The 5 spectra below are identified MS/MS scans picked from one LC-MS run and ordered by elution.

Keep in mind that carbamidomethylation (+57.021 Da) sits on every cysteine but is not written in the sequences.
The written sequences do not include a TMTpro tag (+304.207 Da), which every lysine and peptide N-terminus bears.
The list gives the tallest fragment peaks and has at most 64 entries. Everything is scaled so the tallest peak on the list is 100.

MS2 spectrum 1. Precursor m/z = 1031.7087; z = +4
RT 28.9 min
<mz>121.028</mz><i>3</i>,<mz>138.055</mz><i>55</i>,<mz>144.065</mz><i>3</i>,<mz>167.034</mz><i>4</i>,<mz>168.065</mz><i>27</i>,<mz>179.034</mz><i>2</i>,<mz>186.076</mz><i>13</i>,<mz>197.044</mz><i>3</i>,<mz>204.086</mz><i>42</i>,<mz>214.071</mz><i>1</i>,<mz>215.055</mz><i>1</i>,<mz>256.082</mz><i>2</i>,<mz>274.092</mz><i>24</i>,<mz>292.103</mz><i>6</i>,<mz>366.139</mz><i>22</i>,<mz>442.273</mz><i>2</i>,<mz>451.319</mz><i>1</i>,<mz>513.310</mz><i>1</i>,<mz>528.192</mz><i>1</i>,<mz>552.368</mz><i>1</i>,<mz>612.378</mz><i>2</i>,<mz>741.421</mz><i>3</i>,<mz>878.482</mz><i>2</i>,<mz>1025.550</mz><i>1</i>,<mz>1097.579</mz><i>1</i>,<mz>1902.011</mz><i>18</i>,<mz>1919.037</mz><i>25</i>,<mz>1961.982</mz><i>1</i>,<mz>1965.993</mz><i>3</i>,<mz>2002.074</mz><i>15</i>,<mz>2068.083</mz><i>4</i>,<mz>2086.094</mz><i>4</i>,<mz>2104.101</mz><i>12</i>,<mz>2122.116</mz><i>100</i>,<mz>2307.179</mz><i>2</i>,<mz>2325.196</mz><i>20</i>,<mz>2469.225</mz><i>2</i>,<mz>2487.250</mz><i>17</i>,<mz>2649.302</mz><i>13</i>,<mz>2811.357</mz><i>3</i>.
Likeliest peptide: HAVEHFNN[+2204.7724]NTK
Assignment confidence: 0.90
Molecular formula: C156[13C]14H269N27[15N]4O85; Calculated mass: 4122.8031 Da; Precursor error: +0.6 ppm; Bond coverage: 8 of 10; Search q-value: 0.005; Precursor neutral mass: 4122.806 Da
Marked peaks: 138.055 HexNAc fragment oxonium, 144.065 HexNAc fragment oxonium, 168.065 HexNAc-2H2O oxonium, 186.076 HexNAc-H2O oxonium, 204.086 HexNAc oxonium, 274.092 NeuAc-H2O oxonium, 292.103 NeuAc oxonium, 366.139 HexHexNAc oxonium, 442.273 b1, 451.319 y1, 513.310 b2, 528.192 Hex2HexNAc oxonium, 552.368 y2, 612.378 b3, 741.421 b4, 878.482 b5, 1025.550 b6, 1919.037 Y0, 2122.116 Y1, 2325.196 Y2, 2487.250 Y3, 2649.302 Y4, 2811.357 Y5

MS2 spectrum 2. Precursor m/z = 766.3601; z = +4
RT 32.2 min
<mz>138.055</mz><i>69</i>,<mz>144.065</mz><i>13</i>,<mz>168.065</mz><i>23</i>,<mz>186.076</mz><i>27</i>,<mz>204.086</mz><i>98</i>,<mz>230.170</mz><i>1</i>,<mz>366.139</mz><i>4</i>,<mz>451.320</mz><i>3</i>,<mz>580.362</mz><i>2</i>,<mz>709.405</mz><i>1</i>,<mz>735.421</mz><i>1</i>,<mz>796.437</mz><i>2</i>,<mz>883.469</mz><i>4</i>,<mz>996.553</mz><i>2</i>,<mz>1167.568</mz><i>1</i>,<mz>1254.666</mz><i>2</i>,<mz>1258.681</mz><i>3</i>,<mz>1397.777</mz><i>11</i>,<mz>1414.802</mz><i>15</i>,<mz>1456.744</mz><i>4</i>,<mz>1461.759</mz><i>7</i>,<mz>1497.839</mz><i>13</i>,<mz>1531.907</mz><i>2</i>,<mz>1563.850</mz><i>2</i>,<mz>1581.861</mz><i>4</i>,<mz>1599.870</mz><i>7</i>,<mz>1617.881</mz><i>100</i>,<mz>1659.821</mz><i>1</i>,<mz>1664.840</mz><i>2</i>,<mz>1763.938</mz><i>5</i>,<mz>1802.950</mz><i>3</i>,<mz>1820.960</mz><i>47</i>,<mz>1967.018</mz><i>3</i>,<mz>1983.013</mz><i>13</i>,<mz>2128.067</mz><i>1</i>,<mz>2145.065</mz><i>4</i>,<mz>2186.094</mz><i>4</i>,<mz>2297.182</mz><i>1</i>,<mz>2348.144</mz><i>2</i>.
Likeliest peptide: N[+1647.6132]ISSEEK
Assignment confidence: 0.90
Molecular formula: C112[13C]14H210N16[15N]4O65; Calculated mass: 3061.4093 Da; Precursor error: +0.7 ppm; Bond coverage: 6 of 6; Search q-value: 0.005; Taxon: Rattus norvegicus; Precursor neutral mass: 3061.411 Da
Marked peaks: 138.055 HexNAc fragment oxonium, 144.065 HexNAc fragment oxonium, 168.065 HexNAc-2H2O oxonium, 186.076 HexNAc-H2O oxonium, 204.086 HexNAc oxonium, 366.139 HexHexNAc oxonium, 451.320 y1, 580.362 y2, 709.405 y3, 796.437 y4, 883.469 y5, 996.553 y6, 1414.802 Y0, 1617.881 Y1, 1763.938 Y1+Fuc, 1820.960 Y2, 1967.018 Y2+Fuc, 1983.013 Y3, 2145.065 Y4

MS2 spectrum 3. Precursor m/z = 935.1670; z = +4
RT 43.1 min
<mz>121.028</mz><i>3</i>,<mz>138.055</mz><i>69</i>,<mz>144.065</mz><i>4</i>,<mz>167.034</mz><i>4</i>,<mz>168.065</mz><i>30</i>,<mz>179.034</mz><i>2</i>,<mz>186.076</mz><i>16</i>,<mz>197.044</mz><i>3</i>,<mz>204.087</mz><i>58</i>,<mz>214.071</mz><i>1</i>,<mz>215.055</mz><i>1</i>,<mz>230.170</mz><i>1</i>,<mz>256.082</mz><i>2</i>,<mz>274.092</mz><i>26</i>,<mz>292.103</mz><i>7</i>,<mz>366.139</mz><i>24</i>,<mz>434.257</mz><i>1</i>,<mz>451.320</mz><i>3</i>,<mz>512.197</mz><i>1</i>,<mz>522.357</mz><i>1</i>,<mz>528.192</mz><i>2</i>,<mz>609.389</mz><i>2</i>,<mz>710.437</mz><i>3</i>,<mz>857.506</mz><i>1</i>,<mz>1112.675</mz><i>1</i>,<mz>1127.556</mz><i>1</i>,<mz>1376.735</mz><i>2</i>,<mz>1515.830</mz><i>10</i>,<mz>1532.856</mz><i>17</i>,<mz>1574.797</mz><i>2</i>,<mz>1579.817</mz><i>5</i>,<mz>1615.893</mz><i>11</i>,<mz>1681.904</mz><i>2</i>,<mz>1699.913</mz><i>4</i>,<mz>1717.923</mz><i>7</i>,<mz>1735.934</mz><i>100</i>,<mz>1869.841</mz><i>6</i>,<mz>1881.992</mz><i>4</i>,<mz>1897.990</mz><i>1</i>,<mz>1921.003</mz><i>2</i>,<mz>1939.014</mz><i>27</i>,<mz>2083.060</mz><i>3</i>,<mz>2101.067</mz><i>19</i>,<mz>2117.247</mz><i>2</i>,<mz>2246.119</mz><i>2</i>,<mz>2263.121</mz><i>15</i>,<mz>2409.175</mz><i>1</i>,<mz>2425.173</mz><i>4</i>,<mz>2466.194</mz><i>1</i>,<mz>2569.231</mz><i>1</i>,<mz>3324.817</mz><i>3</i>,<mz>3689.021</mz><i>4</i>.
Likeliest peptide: EQNFTSAK, glycosylated (about 2205 Da of glycan, composition uncertain)
Assignment confidence: 0.90
Precursor neutral mass: 3736.639 Da
Marked peaks: 138.055 HexNAc fragment oxonium, 144.065 HexNAc fragment oxonium, 168.065 HexNAc-2H2O oxonium, 186.076 HexNAc-H2O oxonium, 204.087 HexNAc oxonium, 274.092 NeuAc-H2O oxonium, 292.103 NeuAc oxonium, 366.139 HexHexNAc oxonium, 434.257 b1, 451.320 y1, 522.357 y2, 528.192 Hex2HexNAc oxonium, 609.389 y3, 710.437 y4, 857.506 y5, 1532.856 Y0, 1735.934 Y1, 1939.014 Y2, 2101.067 Y3, 2263.121 Y4, 2425.173 Y5

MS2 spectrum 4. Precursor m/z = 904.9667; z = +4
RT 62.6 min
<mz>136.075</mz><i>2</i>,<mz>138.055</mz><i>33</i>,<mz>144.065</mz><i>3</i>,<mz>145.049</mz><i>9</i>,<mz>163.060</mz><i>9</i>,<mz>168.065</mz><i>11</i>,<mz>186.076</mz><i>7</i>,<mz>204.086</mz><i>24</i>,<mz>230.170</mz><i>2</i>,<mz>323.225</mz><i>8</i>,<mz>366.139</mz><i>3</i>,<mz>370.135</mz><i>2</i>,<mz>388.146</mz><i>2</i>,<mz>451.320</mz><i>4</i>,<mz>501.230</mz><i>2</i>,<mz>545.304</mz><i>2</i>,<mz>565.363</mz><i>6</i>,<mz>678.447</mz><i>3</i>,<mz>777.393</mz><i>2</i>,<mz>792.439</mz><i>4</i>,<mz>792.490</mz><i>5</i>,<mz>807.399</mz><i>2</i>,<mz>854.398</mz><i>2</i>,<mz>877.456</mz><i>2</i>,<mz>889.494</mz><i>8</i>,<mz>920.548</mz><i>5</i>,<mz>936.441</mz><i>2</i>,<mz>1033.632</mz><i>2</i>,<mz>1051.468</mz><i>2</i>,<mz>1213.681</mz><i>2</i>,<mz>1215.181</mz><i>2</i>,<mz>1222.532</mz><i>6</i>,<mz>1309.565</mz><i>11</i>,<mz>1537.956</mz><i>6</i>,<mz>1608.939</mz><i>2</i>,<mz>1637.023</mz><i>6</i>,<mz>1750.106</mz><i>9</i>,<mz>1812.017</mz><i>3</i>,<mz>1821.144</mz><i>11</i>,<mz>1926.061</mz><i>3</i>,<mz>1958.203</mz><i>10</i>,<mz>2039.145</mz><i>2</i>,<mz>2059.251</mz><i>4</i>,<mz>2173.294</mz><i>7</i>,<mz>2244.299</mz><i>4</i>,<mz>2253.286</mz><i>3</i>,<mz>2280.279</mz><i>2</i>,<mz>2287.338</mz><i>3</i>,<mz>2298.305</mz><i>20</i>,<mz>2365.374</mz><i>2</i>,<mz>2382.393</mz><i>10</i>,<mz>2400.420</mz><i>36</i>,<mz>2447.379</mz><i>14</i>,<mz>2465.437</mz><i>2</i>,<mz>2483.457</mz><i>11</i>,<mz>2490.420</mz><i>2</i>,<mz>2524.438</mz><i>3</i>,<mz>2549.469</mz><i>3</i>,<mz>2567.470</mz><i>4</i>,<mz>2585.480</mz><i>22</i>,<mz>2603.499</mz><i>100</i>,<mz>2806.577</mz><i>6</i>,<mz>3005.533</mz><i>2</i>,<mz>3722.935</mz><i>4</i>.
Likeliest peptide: IN[+1216.4229]NTHALVSLLQNLNK
Assignment confidence: 0.90
Molecular formula: C140[13C]14H260N28[15N]4O65; Calculated mass: 3615.8374 Da; Precursor error: +0.1 ppm; Bond coverage: 6 of 15; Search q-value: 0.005; Taxon: Rattus norvegicus; Precursor neutral mass: 3615.838 Da
Marked peaks: 138.055 HexNAc fragment oxonium, 144.065 HexNAc fragment oxonium, 168.065 HexNAc-2H2O oxonium, 186.076 HexNAc-H2O oxonium, 204.086 HexNAc oxonium, 366.139 HexHexNAc oxonium, 451.320 y1, 565.363 y2, 678.447 y3, 792.490 y4, 920.548 y5, 1033.632 y6, 1608.939 b12, 2400.420 Y0, 2603.499 Y1, 2806.577 Y2

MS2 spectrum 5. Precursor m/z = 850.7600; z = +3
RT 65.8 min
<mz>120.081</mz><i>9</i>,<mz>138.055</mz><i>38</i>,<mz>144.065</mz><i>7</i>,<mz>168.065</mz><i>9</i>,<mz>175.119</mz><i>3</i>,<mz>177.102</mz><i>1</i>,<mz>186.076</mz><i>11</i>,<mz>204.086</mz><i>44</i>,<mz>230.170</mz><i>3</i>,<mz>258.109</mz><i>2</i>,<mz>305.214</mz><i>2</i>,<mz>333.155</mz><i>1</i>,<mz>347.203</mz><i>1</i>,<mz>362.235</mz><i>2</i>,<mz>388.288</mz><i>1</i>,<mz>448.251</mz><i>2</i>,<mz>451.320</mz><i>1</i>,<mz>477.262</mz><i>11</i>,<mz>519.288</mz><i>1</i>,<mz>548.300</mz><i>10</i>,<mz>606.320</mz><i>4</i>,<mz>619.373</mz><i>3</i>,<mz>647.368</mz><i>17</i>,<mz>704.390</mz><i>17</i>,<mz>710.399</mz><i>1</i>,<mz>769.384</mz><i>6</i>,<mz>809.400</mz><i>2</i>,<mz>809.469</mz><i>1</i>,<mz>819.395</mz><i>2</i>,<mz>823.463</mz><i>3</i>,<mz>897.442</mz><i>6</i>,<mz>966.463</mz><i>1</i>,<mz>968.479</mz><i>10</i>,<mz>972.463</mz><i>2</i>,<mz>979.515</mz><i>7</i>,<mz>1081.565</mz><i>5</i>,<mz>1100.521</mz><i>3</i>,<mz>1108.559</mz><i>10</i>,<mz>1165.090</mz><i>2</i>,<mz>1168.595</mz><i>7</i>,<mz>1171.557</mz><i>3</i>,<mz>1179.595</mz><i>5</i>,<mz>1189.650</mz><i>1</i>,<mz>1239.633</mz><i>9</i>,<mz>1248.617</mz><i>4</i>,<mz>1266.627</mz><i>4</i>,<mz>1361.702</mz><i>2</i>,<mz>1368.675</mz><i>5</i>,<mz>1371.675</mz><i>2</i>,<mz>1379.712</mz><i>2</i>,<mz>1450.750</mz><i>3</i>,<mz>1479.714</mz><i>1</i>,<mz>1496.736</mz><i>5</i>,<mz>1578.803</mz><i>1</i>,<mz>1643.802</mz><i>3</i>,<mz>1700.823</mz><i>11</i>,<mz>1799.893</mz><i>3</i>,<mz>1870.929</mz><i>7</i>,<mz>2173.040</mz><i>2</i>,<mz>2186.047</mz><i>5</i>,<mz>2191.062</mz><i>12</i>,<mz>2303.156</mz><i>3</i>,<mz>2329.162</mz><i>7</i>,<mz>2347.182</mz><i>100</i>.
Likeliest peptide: GDAVGFQEASLAQYSATTAR, carrying O-linked sugar of composition HexNAc1 (+203.079 Da) at an undetermined site
Assignment confidence: 0.90
Precursor neutral mass: 2549.258 Da
Marked peaks: 120.081 imm F, 138.055 HexNAc fragment oxonium, 144.065 HexNAc fragment oxonium, 168.065 HexNAc-2H2O oxonium, 175.119 y1, 186.076 HexNAc-H2O oxonium, 204.086 HexNAc oxonium, 258.109 internal-QE, 305.214 tag ion, 333.155 internal-GFQ, 347.203 y3, 362.235 b1, 448.251 y4, 477.262 b2, 519.288 y5, 548.300 b3, 606.320 y6, 619.373 a4, 647.368 b4, 704.390 b5, 769.384 y7, 897.442 y8, 968.479 y9, 979.515 b7, 1081.565 y10, 1108.559 b8, 1168.595 y11, 1179.595 b9, 1239.633 y12, 1248.617 b10-H2O, 1266.627 b10, 1361.702 b11-H2O, 1368.675 y13, 1379.712 b11, 1450.750 b12, 1479.714 y14-NH3, 1496.736 y14, 1578.803 b13, 1643.802 y15, 1700.823 y16, 1799.893 y17, 1870.929 y18, 2347.182 Y0

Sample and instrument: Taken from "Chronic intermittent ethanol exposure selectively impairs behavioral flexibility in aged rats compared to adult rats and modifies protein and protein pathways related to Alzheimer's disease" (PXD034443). The biological material was derived from Rattus norvegicus. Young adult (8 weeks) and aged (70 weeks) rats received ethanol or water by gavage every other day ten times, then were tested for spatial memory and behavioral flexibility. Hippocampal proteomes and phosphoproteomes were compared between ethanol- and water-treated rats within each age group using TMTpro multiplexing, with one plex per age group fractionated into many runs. The sample: material: hippocampus; time: young adult (8 weeks old at start); tmt mix: ethanol gavage and water gavage rats; fraction: 18. Cleavage enzyme: trypsin. For these measurements the instrument was Q Exactive HF.